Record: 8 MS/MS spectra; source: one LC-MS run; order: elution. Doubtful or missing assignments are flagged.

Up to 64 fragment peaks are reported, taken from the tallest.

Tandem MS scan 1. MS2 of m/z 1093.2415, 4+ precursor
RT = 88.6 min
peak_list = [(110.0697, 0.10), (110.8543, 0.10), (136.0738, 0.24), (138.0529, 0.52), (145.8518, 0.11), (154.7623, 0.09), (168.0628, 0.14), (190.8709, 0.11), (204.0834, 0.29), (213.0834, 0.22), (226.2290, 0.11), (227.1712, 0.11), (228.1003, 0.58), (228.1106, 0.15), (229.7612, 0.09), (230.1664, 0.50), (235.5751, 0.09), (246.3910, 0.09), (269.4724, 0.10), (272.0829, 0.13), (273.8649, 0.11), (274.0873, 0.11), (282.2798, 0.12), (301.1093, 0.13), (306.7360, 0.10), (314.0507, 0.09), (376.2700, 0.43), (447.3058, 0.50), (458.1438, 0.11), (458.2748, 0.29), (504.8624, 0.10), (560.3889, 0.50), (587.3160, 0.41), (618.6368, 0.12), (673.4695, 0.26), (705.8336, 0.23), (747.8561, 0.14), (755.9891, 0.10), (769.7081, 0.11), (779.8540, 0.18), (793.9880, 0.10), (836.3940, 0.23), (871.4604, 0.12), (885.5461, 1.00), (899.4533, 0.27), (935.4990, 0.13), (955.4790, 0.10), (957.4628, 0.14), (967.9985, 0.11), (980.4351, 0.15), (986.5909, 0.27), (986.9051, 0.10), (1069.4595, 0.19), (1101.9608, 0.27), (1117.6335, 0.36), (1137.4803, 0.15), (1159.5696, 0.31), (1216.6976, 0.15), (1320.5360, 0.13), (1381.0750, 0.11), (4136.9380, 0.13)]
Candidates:
- [TMT6plex]-IDEPNTPYHNM[Oxidation]IGDDEDAYSDSEGNEVMTPDILAK[TMT6plex]	0.90
Modifications: a TMT 6/10/11-plex tag on the N-terminus, oxidation on M11 and a TMT 6/10/11-plex tag on K35
Cleavages seen: 13 of 34
Residues the ladder does not order: I1-D2, P4-T6, P7-Y8, H9-N10, M11-E26, P30-D31
Ions assigned: 885.5461 [y6] | 560.3889 [y3] | 230.1664 [intact tag] | 447.3058 [y2] | 376.2700 [y1] | 587.3160 [b3] | 1117.6335 [y8] | 1159.5696 [b8] | 458.2748 [b2] | 899.4533 [b6] | 986.5909 [y7] | 673.4695 [y4] | 136.0738 [imm(Y)] | 705.8336 [b10++] | 213.0834 [internal-PD] | 1216.6976 [y9] | 301.1093 [internal-EGN] | 871.4604 [a6] | 227.1712 [internal-IL] | 110.0697 [imm(H)]

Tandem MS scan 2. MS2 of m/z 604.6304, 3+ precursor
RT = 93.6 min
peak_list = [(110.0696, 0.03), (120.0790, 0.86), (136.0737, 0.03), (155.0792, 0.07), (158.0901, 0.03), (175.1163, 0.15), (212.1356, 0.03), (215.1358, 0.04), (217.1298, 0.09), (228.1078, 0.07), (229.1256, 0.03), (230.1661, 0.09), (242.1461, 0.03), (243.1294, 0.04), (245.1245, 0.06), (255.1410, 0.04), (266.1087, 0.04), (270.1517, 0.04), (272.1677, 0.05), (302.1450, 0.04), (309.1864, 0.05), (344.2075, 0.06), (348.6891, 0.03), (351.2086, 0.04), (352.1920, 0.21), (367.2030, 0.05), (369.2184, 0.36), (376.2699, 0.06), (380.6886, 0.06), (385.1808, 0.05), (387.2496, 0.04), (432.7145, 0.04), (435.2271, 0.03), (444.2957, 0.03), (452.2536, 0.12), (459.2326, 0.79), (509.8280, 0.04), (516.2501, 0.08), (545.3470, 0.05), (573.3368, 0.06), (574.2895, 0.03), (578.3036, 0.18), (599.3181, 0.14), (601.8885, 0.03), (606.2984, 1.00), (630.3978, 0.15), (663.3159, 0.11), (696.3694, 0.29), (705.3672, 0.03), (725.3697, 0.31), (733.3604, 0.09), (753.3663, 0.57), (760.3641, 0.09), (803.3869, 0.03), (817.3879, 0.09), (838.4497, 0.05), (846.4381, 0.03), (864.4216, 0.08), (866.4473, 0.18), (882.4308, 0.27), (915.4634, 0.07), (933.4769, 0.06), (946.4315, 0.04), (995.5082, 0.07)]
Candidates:
- [TMT6plex]-NDFFLEGPFM[Oxidation]PPR	0.99
Modifications: a TMT 6/10/11-plex tag on the N-terminus and oxidation on M10
Cleavages seen: 12 of 12
Source protein: Eukaryotic translation initiation factor 4 gamma 2 (Eif4g2, G3XA17)
Location: 347-359
Residues the ladder does not order: none
Ions assigned: 606.2984 [b3] | 120.0790 [imm(F)] | 459.2326 [b2] | 753.3663 [b4] | 369.2184 [y3] | 725.3697 [a4] | 696.3694 [y6-CH4SO] | 882.4308 [y8-CH4SO] | 352.1920 [y3-NH3] | 578.3036 [a3] | 866.4473 [b5] | 175.1163 [y1] | 599.3181 [y5-CH4SO] | 452.2536 [y4-CH4SO] | 663.3159 [y5] | 230.1661 [intact tag] | 217.1298 [internal-PF-CO] | 760.3641 [y6] | 817.3879 [y7] | 516.2501 [y4] | 155.0792 [internal-GP] | 995.5082 [y9-CH4SO] | 344.2075 [b1] | 245.1245 [internal-PF] | 380.6886 [y6++] | 838.4497 [a5] | 272.1677 [y2] | 255.1410 [y2-NH3] | 215.1358 [internal-LE-CO] | 302.1450 [internal-GPF] | 243.1294 [internal-LE] | 946.4315 [y8] | 351.2086 [y3-H2O] | 158.0901 [y1-NH3] | 348.6891 [y6-CH4SO++]

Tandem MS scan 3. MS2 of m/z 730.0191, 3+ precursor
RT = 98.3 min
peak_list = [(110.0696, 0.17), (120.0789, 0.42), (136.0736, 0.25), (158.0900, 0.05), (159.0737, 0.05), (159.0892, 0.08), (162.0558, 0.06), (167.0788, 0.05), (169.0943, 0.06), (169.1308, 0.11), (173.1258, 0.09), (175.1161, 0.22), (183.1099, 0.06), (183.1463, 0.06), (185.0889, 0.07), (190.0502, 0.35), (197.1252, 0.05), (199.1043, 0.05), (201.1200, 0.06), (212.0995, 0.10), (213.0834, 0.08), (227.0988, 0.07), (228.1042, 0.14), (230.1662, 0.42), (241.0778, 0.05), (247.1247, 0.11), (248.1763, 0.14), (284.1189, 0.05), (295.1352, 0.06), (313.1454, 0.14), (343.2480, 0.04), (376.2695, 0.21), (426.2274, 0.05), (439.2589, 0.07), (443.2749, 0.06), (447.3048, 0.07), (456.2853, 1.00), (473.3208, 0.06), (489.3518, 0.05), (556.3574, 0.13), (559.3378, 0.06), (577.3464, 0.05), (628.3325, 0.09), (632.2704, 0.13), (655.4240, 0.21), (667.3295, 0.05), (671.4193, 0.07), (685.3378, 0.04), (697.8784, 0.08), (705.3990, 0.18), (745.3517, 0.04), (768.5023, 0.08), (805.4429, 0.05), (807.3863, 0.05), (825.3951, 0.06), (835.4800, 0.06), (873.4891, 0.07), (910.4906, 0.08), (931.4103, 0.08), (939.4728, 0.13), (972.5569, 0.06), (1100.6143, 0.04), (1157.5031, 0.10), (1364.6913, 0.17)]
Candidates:
- [Acetyl]-M[Oxidation]DPNTIIEALRGTM[Oxidation]DPALR	0.60
- something else	0.40
Ions assigned: 456.2853 [y4] | 190.0502 [b1] | 175.1161 [y1] | 439.2589 [y4-NH3] | 825.3951 [b7-H2O] | 162.0558 [a1] | 158.0900 [y1-NH3] | 685.3378 [b12++]

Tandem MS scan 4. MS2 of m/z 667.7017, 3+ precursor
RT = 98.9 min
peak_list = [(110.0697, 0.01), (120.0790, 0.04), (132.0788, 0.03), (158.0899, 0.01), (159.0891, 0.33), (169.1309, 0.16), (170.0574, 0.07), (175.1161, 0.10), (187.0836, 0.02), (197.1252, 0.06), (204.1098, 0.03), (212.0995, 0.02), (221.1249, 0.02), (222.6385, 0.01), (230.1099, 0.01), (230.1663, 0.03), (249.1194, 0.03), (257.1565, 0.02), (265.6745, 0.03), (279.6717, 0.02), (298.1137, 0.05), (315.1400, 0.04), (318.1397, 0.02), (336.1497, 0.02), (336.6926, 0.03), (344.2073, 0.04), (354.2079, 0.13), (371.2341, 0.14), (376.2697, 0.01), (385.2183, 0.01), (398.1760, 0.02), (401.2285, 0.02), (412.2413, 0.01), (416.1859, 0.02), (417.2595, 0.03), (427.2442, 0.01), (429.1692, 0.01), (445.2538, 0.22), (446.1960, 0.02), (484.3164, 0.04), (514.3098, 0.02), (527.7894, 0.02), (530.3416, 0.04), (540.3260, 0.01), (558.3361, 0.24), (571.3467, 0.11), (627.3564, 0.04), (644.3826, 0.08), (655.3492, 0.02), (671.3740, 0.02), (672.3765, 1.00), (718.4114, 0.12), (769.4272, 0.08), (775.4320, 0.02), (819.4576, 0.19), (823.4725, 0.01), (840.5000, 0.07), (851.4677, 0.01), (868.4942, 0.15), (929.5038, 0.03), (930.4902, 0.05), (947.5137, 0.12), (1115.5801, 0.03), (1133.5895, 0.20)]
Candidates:
- [TMT6plex]-NTLNPVWQTFSIPVR	0.99
Modifications: a TMT 6/10/11-plex tag on the N-terminus
Cleavages seen: 13 of 14
Source protein: Copine-5 (Cpne5, Q8JZW4)
Location: 223-237
Residues the ladder does not order: P13-V14
Ions assigned: 672.3765 [b4] | 159.0891 [imm(W)] | 558.3361 [b3] | 445.2538 [b2] | 1133.5895 [y9] | 819.4576 [y7] | 169.1309 [internal-PV-CO] | 868.4942 [b6] | 371.2341 [y3] | 354.2079 [y3-NH3] | 718.4114 [y6] | 947.5137 [y8] | 571.3467 [y5] | 175.1161 [y1] | 644.3826 [a4] | 769.4272 [b5] | 840.5000 [a6] | 197.1252 [internal-PV] | 930.4902 [y8-NH3] | 344.2073 [b1] | 315.1400 [internal-WQ] | 120.0790 [imm(F)] | 530.3416 [a3] | 484.3164 [y4] | 929.5038 [y8-H2O] | 1115.5801 [y9-H2O] | 417.2595 [a2] | 230.1663 [intact tag] | 249.1194 [internal-TF] | 318.1397 [internal-TFS-H2O] | 212.0995 [internal-NP] | 221.1249 [internal-TF-CO] | 655.3492 [b4-NH3] | 257.1565 [y2-NH3] | 398.1760 [internal-WQT-H2O] | 416.1859 [internal-WQT] | 401.2285 [y7-H2O++] | 336.1497 [internal-TFS] | 851.4677 [b6-NH3] | 427.2442 [b2-H2O] | 230.1099 [internal-QT] | 540.3260 [b3-H2O] | 158.0899 [y1-NH3]

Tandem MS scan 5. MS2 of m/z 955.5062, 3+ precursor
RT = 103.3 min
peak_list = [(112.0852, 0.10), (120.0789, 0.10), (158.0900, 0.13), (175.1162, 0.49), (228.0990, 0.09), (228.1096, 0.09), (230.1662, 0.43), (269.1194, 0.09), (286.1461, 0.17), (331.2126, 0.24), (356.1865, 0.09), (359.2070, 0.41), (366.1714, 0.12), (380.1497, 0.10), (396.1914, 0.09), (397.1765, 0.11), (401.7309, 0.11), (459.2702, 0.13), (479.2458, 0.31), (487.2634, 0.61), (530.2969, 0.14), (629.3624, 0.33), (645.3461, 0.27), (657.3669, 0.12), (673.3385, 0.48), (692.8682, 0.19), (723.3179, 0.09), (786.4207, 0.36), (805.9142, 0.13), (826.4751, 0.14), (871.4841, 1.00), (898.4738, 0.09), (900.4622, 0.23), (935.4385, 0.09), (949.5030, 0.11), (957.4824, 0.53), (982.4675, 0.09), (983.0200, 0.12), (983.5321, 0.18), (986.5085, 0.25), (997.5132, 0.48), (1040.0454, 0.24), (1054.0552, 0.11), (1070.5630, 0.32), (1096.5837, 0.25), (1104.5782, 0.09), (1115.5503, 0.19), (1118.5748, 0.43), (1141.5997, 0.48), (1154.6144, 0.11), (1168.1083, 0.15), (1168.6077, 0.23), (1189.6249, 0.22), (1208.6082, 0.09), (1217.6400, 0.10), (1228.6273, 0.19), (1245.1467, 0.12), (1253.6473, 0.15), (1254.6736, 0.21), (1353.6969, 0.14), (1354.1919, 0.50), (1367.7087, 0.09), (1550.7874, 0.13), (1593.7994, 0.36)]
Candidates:
- [TMT6plex]-EQWLNGLALPERLEDLEVVQQR	0.99
Modifications: a TMT 6/10/11-plex tag on the N-terminus
Cleavages seen: 19 of 21
Source protein: Spectrin beta chain (Sptbn2, Q68FG2)
Location: 872-893
Residues the ladder does not order: P10-E11
Ions assigned: 871.4841 [y7] | 487.2634 [b2] | 957.4824 [b6] | 175.1162 [y1] | 997.5132 [b15++] | 1141.5997 [b8] | 673.3385 [b3] | 1118.5748 [b17++] | 230.1662 [intact tag] | 359.2070 [b1] | 1593.7994 [y13-NH3] | 786.4207 [b4] | 629.3624 [y5] | 1070.5630 [b7] | 645.3461 [a3] | 986.5085 [y8] | 1096.5837 [y19++] | 1040.0454 [y18++] | 331.2126 [a1] | 900.4622 [b5] | 1168.6077 [b18++ isotope] | 1189.6249 [y20++] | 1254.6736 [b9] | 692.8682 [y11++] | 1228.6273 [y10] | 1115.5503 [y9] | 286.1461 [y2-NH3] | 1168.1083 [b18++] | 1253.6473 [y21++] | 530.2969 [y4] | 459.2702 [a2] | 158.0900 [y1-NH3] | 805.9142 [y13++] | 983.0200 [y17++] | 1245.1467 [y21-NH3++] | 949.5030 [parent-H2O+++] | 1054.0552 [b16++] | 1217.6400 [b19++] | 112.0852 [imm(R-NH3)] | 356.1865 [internal-VQQ] | 1367.7087 [y11-NH3]

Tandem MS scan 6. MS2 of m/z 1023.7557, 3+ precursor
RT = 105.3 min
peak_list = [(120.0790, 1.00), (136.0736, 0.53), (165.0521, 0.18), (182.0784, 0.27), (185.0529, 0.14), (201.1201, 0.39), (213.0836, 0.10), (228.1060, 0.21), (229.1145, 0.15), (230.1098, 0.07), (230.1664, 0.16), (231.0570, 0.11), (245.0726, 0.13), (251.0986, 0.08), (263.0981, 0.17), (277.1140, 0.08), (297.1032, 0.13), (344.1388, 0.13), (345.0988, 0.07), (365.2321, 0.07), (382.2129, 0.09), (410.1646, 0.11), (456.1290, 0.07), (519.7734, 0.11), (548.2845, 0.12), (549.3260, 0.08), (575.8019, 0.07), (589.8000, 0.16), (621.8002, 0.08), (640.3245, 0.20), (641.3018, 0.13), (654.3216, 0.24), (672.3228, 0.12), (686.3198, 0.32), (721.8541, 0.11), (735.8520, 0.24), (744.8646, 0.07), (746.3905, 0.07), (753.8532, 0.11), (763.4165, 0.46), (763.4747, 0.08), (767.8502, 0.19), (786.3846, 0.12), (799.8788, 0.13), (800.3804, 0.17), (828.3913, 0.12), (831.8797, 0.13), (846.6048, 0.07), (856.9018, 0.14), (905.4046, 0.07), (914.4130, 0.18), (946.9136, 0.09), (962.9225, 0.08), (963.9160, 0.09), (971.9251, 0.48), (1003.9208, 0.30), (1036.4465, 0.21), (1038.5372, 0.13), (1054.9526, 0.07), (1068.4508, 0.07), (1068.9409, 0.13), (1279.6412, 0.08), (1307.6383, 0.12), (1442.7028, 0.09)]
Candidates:
- [TMT6plex]-YRVDFQGM[Oxidation]EYQGGDDEFFDLDDY	0.99
Modifications: a TMT 6/10/11-plex tag on the N-terminus and oxidation on M8
Cleavages seen: 12 of 22
Source protein: Eukaryotic peptide chain release factor subunit 1 (Etf1, Q8BWY3)
Location: 415-437
Residues the ladder does not order: Y1-R2, V3-D4, F5-Q6, G12-D15, F17-D21
Ions assigned: 120.0790 [imm(F)] | 136.0736 [imm(Y)] | 763.4165 [b4] | 686.3198 [b9++] | 1003.9208 [b15++] | 182.0784 [y1] | 767.8502 [b10++] | 230.1664 [intact tag] | 344.1388 [internal-DLD] | 1038.5372 [b6] | 297.1032 [y2] | 831.8797 [b11++] | 548.2845 [b7++] | 1307.6383 [b9-CH4SO] | 519.7734 [b6++] | 410.1646 [internal-FFD] | 382.2129 [b4++] | 621.8002 [b8++] | 549.3260 [b2] | 365.2321 [a1] | 746.3905 [b4-NH3] | 1068.4508 [b16++] | 345.0988 [internal-GGDD]

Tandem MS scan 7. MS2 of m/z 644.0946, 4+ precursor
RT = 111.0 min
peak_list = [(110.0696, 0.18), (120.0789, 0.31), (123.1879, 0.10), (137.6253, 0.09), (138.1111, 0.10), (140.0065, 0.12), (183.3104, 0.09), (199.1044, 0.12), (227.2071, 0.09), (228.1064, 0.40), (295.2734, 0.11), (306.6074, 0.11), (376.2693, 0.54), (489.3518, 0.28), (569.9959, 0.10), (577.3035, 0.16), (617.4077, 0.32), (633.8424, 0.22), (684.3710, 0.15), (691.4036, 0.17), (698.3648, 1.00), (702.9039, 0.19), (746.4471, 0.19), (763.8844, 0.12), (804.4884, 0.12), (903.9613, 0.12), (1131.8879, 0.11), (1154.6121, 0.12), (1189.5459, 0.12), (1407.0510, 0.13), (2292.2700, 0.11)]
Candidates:
- [TMT6plex]-SREFIGSFLEMFGPEGALK[TMT6plex]	0.90
Modifications: a TMT 6/10/11-plex tag on the N-terminus and a TMT 6/10/11-plex tag on K19
Cleavages seen: 8 of 18
Source protein: Choline-phosphate cytidylyltransferase A (Pcyt1a, P49586)
Location: 282-300
Residues the ladder does not order: S1-F8, F12-P14, G16-A17
Ions assigned: 698.3648 [b10++] | 376.2693 [y1] | 617.4077 [y4] | 120.0789 [imm(F)] | 489.3518 [y2] | 633.8424 [b9++] | 746.4471 [y5] | 577.3035 [b8++] | 763.8844 [b11++]

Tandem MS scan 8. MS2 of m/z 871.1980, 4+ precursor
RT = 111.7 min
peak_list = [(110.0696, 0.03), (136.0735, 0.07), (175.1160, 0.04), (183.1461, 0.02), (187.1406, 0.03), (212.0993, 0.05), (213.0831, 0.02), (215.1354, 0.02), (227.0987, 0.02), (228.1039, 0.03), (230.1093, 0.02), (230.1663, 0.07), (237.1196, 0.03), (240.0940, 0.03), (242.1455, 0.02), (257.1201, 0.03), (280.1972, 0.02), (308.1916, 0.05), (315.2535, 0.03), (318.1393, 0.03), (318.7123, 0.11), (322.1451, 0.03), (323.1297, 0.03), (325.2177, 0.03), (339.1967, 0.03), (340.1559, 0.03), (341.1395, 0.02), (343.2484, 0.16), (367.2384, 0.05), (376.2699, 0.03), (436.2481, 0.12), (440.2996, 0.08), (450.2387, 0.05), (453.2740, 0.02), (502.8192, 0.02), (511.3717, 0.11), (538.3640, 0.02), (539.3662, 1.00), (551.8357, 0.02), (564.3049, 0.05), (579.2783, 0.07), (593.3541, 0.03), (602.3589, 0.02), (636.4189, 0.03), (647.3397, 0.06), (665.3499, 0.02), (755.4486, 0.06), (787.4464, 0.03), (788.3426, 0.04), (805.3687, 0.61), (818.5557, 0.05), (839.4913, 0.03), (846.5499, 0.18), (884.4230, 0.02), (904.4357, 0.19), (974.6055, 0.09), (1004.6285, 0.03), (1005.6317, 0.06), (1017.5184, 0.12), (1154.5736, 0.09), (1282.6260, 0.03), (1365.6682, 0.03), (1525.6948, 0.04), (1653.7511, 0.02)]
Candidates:
- [TMT6plex]-LPVPPLQQTLATYLQC[Carbamidomethyl]M[Oxidation]QHLVPEEQFR	0.99
Modifications: a TMT 6/10/11-plex tag on the N-terminus, carbamidomethylation on C16 and oxidation on M17
Cleavages seen: 14 of 26
Source protein: Choline O-acetyltransferase (Chat, Q03059)
Location: 27-53
Residues the ladder does not order: P5-L6, Q8-M17, P22-E23, Q25-F26
Ions assigned: 539.3662 [b3] | 805.3687 [y6] | 904.4357 [y7] | 846.5499 [b6] | 343.2484 [b1] | 1017.5184 [y8] | 436.2481 [internal-PPLQ] | 511.3717 [a3] | 1154.5736 [y9] | 974.6055 [b7] | 440.2996 [b2] | 136.0735 [imm(Y)] | 230.1663 [intact tag] | 579.2783 [y4] | 564.3049 [internal-PPLQQ] | 308.1916 [internal-PPL] | 450.2387 [y3] | 818.5557 [a6] | 212.0993 [internal-QT-H2O] | 1525.6948 [y12-CH4SO] | 175.1160 [y1] | 788.3426 [y6-NH3] | 1282.6260 [y10] | 257.1201 [internal-QQ] | 1365.6682 [y11-CH4SO] | 315.2535 [a1] | 339.1967 [internal-PLQ] | 636.4189 [b4] | 110.0696 [imm(H)] | 187.1406 [internal-TL-CO] | 665.3499 [internal-PPLQQT] | 242.1455 [internal-LQ] | 1653.7511 [y13-CH4SO] | 227.0987 [internal-PE] | 230.1093 [internal-QT] | 215.1354 [internal-TL]

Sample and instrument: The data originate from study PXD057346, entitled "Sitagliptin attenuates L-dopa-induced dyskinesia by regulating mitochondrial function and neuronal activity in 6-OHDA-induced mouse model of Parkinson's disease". The sample is from Mus musculus. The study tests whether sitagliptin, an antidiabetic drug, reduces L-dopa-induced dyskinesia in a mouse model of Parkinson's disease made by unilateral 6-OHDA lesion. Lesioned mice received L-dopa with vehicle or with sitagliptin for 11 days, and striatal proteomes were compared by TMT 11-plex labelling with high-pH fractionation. Striatal proteins digested on S-Trap with trypsin/LysC, TMT 11-plex labelled, pooled, high-pH reversed-phase fractionated into 24 fractions; nanoLC on C18 with Orbitrap Exploris 240 plus FAIMS Pro (CV -45/-60), HCD MS/MS. Sample details: run type: fraction series; material: striatum; mixed conditions: vehicle + L-dopa and sitagliptin + L-dopa; fraction: fraction 03. The peptides result from digestion with trypsin. Instrument used: Orbitrap Exploris 240. Fragmentation used: HCD.